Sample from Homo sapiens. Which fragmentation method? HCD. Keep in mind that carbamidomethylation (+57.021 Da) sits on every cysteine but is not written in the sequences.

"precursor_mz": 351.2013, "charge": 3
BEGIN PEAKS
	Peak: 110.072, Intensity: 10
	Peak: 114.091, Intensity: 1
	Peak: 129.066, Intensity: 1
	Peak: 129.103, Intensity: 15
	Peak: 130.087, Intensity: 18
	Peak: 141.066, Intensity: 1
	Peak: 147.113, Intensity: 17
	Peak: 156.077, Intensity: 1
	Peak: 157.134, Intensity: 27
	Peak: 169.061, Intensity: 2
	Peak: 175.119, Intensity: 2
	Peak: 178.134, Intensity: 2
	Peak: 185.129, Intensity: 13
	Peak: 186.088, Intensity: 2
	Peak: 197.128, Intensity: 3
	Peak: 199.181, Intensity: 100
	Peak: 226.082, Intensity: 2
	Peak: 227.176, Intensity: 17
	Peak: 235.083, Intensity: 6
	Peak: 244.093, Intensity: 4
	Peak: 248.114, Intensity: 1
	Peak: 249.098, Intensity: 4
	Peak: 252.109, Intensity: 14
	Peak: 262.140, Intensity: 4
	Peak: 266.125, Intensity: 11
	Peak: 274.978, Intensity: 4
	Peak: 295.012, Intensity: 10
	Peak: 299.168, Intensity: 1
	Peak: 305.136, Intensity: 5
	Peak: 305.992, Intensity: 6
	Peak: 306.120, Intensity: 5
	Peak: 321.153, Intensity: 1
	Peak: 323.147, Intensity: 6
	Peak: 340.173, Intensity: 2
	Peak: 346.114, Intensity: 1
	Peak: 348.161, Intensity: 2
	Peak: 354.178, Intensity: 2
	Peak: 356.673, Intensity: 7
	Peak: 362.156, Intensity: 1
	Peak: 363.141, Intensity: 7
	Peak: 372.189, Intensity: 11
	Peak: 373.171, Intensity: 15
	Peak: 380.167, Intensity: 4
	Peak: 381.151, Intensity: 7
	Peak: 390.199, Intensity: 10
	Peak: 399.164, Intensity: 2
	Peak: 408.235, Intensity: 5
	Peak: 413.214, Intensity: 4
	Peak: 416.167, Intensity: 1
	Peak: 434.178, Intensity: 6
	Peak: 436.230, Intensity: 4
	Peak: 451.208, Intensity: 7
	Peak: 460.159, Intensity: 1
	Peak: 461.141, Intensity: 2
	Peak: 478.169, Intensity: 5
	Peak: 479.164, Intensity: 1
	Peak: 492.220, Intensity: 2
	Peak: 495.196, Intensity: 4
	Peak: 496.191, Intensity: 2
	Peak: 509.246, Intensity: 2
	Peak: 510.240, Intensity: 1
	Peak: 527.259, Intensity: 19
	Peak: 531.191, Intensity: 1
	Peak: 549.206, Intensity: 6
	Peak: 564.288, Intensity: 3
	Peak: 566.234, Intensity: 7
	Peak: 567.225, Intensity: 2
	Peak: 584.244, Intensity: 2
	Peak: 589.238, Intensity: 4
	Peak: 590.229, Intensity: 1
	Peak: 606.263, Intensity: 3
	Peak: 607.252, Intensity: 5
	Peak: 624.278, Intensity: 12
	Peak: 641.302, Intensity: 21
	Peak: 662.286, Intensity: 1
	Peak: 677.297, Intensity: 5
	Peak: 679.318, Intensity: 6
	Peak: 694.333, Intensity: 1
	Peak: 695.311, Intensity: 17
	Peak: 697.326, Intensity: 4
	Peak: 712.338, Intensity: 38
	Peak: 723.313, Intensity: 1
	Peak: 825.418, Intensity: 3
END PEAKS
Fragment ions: {"110.072": "Imm-H", "129.103": "y1-H2O", "130.087": "y1-NH3", "147.113": "y1", "157.134": "LA-CO internal", "185.129": "LA internal", "186.088": "AN internal", "199.181": "a2", "227.176": "b2", "244.093": "QD internal", "252.109": "NH internal", "262.140": "y2", "266.125": "HQ internal", "321.153": "y5^2+", "323.147": "ANH internal", "348.161": "y6-NH3^2+", "356.673": "y6^2+", "372.189": "y3-H2O", "373.171": "y3-NH3", "380.167": "NHQ internal", "381.151": "HQD internal", "390.199": "y3", "413.214": "y7^2+", "436.230": "LANH internal", "451.208": "ANHQ internal", "495.196": "NHQD internal", "509.246": "y4-H2O", "527.259": "y4", "624.278": "y5-NH3", "641.302": "y5", "694.333": "y6-H2O", "695.311": "y6-NH3", "712.338": "y6", "825.418": "y7"}
Sequence: LILANHQDK
Estimated confidence: 0.99
Not ruled out: nothing close
Modifications: none | Formula: C46H78N14O14 | Share of listed intensity explained: 75% | Bonds covered: 7 of 8 | Protein's organism: Homo sapiens | Measured neutral mass: 1050.582 Da | Stretches of unproven order: none